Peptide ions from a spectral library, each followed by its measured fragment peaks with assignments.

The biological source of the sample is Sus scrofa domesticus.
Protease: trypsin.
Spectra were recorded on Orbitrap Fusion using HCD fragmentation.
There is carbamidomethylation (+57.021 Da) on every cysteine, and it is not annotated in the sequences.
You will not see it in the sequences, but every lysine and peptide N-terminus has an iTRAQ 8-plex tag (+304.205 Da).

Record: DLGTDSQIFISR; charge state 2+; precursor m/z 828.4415
136.076: 8
139.087: 8
141.094: 18
143.101: 14
147.109: 14
149.117: 9
159.104: 14
163.111: 7
175.119: 22 = y_1
201.181: 20
203.184: 29
205.191: 19
219.191: 12
221.194: 17
223.201: 9
229.122: 14
230.126: 14
231.129: 14
234.133: 12
244.142: 10 = y_2-H2O
245.123: 7 = y_2-NH3
305.207: 12
322.234: 8
420.235: 100 = b_1
451.313: 18
522.305: 9 = y_4
533.320: 19 = b_2
590.342: 8 = b_3
749.395: 27
806.415: 15 = b_5
850.480: 47 = y_7
912.457: 12
965.506: 7 = y_8
1021.502: 17 = b_7
1123.578: 20 = y_10
1236.658: 36 = y_11
1254.678: 11
1318.682: 10
1351.687: 41
1509.790: 7
Reliability: 0.99

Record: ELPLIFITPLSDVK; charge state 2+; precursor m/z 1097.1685
141.093: 17
143.101: 13
147.109: 19
158.081: 21
159.104: 14
160.088: 18
162.095: 19
173.472: 20
175.119: 11
184.073: 14
193.065: 16
201.181: 20
203.183: 32
205.190: 14
211.143: 17 = internal LP
219.190: 13
221.194: 20
253.078: 18
255.086: 11
305.208: 18
308.148: 10
324.142: 36
324.228: 10 = internal LPL
354.099: 11
381.162: 41
390.152: 15
434.250: 100 = b_1
451.312: 57 = y_1
469.152: 16
471.156: 27
519.341: 19 = a_2
547.335: 73 = b_2
550.384: 27 = y_2
753.434: 11
753.943: 11
757.474: 32 = b_4
870.555: 28 = b_5
962.569: 25 = y_6
1017.632: 20 = b_6
1323.780: 11 = y_9
Reliability: 0.99

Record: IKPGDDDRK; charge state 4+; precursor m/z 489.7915
110.072: 65
139.087: 37
141.094: 44
143.101: 34
145.111: 18
147.110: 42
149.117: 35
153.107: 25
157.097: 36
159.104: 41
161.111: 22
163.111: 17
175.119: 49
201.182: 54
203.184: 85
205.191: 66
219.192: 33
221.194: 49
223.201: 36
290.147: 25
294.690: 53
304.211: 39 = y_2^2
305.208: 58 = intact tag
361.724: 77 = y_3^2
388.283: 14
418.293: 38 = b_1
419.241: 27 = y_4^2
425.798: 24 = b_2^2
451.314: 100 = y_1
461.299: 26
463.276: 17
548.366: 14
553.789: 33 = y_7^2
588.379: 38
619.331: 46
672.368: 58
733.374: 68
830.466: 18
852.445: 16
880.442: 21
Reliability: 0.99

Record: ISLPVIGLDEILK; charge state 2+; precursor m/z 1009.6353
139.087: 16
141.093: 27
143.101: 25
147.110: 31
149.117: 17
160.088: 20
183.149: 24
197.128: 14 = internal PV
201.180: 30
203.184: 38
205.190: 23
219.192: 19
221.195: 30
223.201: 15
253.079: 35
255.086: 58
303.109: 19
305.118: 14
305.207: 40
379.157: 18
381.162: 29
390.297: 23 = a_1
418.292: 100 = b_1
425.184: 21
451.313: 80 = y_1
487.314: 52 = b_2-H2O
505.324: 77 = b_2
563.214: 45
564.399: 34 = y_2
590.413: 25 = a_3
600.397: 46 = b_3-H2O
618.409: 56 = b_3
677.477: 14 = y_3
682.365: 17
724.386: 14
806.527: 16 = y_4
814.531: 29 = b_5
927.615: 16 = b_6
1091.658: 19 = y_7
1400.852: 26 = y_10
Reliability: 0.99